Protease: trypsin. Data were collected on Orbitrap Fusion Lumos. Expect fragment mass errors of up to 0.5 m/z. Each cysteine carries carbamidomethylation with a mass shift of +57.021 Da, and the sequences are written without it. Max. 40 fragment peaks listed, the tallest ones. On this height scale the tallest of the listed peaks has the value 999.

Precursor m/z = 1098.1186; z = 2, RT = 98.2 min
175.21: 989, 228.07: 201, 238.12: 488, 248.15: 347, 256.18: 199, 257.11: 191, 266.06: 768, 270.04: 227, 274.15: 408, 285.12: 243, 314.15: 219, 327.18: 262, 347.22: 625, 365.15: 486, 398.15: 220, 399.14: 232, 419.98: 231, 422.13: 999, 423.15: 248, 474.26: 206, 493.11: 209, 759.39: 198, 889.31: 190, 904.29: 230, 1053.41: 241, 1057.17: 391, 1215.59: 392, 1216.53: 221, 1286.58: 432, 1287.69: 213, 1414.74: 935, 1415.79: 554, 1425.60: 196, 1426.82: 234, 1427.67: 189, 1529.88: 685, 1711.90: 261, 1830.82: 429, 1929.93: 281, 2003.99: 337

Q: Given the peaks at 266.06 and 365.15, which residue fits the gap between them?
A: That is a gap of 99.09, so it matches valine (V) (residue mass 99.07).

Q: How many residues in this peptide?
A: Residue count: 19.

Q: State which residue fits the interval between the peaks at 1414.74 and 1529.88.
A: For a gap of 115.14, the match is aspartate (D), with residue mass 115.03.

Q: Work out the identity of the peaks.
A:
175.21	y1
238.12	a2
248.15	b2-H2O
266.06	b2
347.22	b3-H2O
365.15	b3
474.26	y3
889.31	y7
1215.59	y10
1216.53	y10 13C
1286.58	y11
1287.69	y11 13C
1414.74	y12
1415.79	y12 13C
1529.88	y13
1711.90	y15-H2O
1830.82	y16
1929.93	y17
2003.99	b18-NH3

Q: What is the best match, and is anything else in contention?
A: HKVTSIDKANVLQSSILWR
Chance of being right: 0.99